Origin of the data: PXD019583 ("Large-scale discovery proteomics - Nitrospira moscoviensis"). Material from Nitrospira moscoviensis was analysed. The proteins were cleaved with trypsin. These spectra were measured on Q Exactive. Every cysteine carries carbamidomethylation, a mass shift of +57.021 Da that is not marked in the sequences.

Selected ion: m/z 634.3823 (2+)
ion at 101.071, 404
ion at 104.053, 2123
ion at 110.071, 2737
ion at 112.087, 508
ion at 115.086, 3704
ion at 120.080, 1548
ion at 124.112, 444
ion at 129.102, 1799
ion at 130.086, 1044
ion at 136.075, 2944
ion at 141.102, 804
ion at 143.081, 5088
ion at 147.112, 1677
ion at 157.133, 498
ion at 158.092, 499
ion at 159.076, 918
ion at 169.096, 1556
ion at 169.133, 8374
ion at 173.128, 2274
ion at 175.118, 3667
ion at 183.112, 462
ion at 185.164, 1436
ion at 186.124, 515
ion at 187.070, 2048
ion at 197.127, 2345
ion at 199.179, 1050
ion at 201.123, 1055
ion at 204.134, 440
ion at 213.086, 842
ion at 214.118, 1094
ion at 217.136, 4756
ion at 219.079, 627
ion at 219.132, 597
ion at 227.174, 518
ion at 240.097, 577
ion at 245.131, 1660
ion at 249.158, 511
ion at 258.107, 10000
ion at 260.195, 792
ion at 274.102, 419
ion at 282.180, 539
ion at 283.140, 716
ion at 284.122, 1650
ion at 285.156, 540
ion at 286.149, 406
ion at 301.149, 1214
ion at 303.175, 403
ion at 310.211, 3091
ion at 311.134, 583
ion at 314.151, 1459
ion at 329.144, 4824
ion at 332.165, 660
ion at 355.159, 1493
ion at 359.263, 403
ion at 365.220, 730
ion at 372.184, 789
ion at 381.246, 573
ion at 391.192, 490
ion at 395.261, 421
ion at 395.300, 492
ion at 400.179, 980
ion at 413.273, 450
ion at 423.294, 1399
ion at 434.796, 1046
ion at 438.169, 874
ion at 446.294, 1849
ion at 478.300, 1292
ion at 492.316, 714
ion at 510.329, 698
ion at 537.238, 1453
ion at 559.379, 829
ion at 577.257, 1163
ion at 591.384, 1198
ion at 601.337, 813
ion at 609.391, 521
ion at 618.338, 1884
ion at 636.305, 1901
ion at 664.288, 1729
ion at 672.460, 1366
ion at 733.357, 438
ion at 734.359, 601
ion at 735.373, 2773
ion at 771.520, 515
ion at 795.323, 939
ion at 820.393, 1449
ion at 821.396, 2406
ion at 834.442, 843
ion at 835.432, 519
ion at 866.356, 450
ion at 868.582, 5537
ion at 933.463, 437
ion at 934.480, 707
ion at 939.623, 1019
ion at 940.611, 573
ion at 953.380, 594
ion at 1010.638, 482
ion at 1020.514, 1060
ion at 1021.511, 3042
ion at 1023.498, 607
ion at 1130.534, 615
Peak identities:
| m/z | ion |
|---|---|
| 147.112 | y1 +K |
| 260.195 | y2 +L |
| 359.263 | y3 +V |
| 446.294 | y4 +S |
| 559.379 | y5 +I |
| 672.460 | y6 +L |
| 868.582 | y8 +PV |
| 434.796 | y8 2+ |
| 939.623 | y9 +A |
| 143.081 | b2 +AA |
| 258.107 | b3 +D |
| 329.144 | b4 +A |
| 400.179 | b5 +A |
| 129.102 | y1-H2O |
| 130.086 | y1-NH3 |
| 240.097 | b3-H2O |
| 311.134 | b4-H2O |
| 115.086 | a2 |
| 301.149 | a4 |
| 372.184 | a5 |
| 310.211 | int PVL |
| 355.159 | int DAAP |
| 381.246 | int APVL |
| 413.273 | int VLIS |
| 423.294 | int PVLI |
| 510.329 | int PVLIS |
| 609.391 | int PVLISV |
Call: AADAAPVLISVLK (prob. 0.99)
Modified residues: none | Monoisotopic mass: 1266.7547 Da | Mass error: -3.7 ppm | Intensity explained: 37% | Backbone bonds with an ion: 10 of 12 | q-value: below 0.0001 | Precursor neutral mass: 1266.750 Da
Another precursor seems to contribute: LMSISDALMQR/2 at m/z 632.82, with y1 175.118, b2 245.131, y2 303.175, b3 332.165, y5 618.338, y7 820.393, y9 1020.514